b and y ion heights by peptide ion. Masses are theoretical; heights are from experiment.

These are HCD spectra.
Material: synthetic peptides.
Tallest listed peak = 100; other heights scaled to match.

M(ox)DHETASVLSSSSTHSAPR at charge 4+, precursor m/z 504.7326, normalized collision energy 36
175.119 46 y1
272.172 25 y2
284.154 40 y5^2
334.677 11 y6^2
343.209 12 y3
378.193 8 y7^2
400.129 11 b3
421.709 27 y8^2
430.241 95 y4
465.225 56 y9^2
508.741 100 y10^2
529.171 20 b4
565.283 28 y11^2
567.300 56 y5
630.219 21 b5
668.347 37 y6
701.256 32 b6
755.379 11 y7
788.288 32 b7
842.411 24 y8
929.444 23 y9
1016.476 21 y10

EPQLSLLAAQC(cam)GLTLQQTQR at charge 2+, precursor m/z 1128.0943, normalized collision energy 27
404.225 25 y3
532.284 25 y4
660.342 50 y5
773.426 25 y6
781.445 25 b7
874.474 50 y7
1044.580 50 y9
1204.610 75 y10
1332.669 75 y11
1403.706 100 y12
1474.743 100 y13
1587.827 50 y14

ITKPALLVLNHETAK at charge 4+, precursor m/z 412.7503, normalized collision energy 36
147.113 57 y1
215.139 14 b2
218.150 25 y2
256.166 5 b5^2
293.153 20 y5^2
319.198 45 y3
343.234 5 b3
406.717 43 y7^2
440.287 2 b4
448.240 55 y4
456.251 23 y8^2
511.324 23 b5
512.793 11 y9^2
569.335 7 y10^2
585.299 75 y5
604.854 5 y11^2
624.408 27 b6
653.380 5 y12^2
699.342 86 y6
737.492 5 b7
812.426 100 y7
911.495 61 y8
1024.579 32 y9
1137.663 16 y10
1208.700 9 y11

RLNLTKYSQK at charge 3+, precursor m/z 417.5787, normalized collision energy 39
147.113 56 y1
270.192 19 b2
275.171 6 y2
362.203 26 y3
384.235 100 b3
445.266 7 b7^2
488.782 2 b8^2
497.319 28 b4
525.267 23 y4
598.367 23 b5
653.362 8 y5
726.462 13 b6
754.409 2 y6

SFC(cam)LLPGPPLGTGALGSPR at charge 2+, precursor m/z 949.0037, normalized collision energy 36
235.108 9 b2
272.172 4 y2
395.138 39 b3
416.225 4 y4
508.222 5 b4
513.291 3 y11^2
561.817 15 y12^2
638.854 3 y14^2
758.416 3 y8
815.437 11 y9
928.521 3 y10
1025.574 13 y11
1122.627 12 y12
1179.648 8 y13
1276.701 100 y14
1389.785 4 y15

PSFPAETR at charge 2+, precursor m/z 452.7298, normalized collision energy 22
175.119 1 y1
185.092 26 b2
276.167 11 y2
287.153 5 y5^2
332.160 19 b3
360.687 18 y6^2
429.213 1 b4
476.246 4 y4
573.299 100 y5
629.293 4 b6
720.367 36 y6
807.400 34 y7

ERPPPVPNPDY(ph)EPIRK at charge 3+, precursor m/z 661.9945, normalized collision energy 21
240.632 1 b4^2
286.151 6 b2
289.158 4 b5^2
338.692 2 b6^2
387.219 3 b7^2
443.215 3 y6^2
444.240 5 b8^2
513.351 2 y4
549.255 34 y8^2
550.280 2 b10^2
642.393 2 y5
654.803 100 y10^2
671.795 1 b11^2
676.378 65 b6
736.316 2 b12^2
841.385 1 b14^2
849.916 10 y14^2
885.423 2 y6
887.473 14 b8
1000.450 1 y7
1097.503 15 y8
1099.553 1 b10
1211.546 2 y9
1308.598 3 y10

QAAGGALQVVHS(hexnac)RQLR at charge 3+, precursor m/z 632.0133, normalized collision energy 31
175.119 4 y1
200.103 13 b2
271.140 4 b3
500.270 5 y6^2
549.804 6 y7^2
599.339 6 y8^2
663.368 24 y9^2
719.910 38 y10^2
755.428 18 y11^2
783.939 23 y12^2
812.450 70 y13^2
847.968 100 y14^2
883.487 17 y15^2

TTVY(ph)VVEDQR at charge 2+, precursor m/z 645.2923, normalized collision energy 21
175.119 7 y1
203.103 17 b2
302.171 6 b3
303.178 27 y2
418.204 20 y3
544.245 100 y8^2
545.201 19 b4
547.247 38 y4
594.768 14 y9^2
644.269 19 b5
646.315 29 y5
743.338 17 b6
745.384 25 y6
872.380 10 b7
987.407 11 b8
988.414 51 y7
1087.482 25 y8
1115.466 2 b9
1188.530 1 y9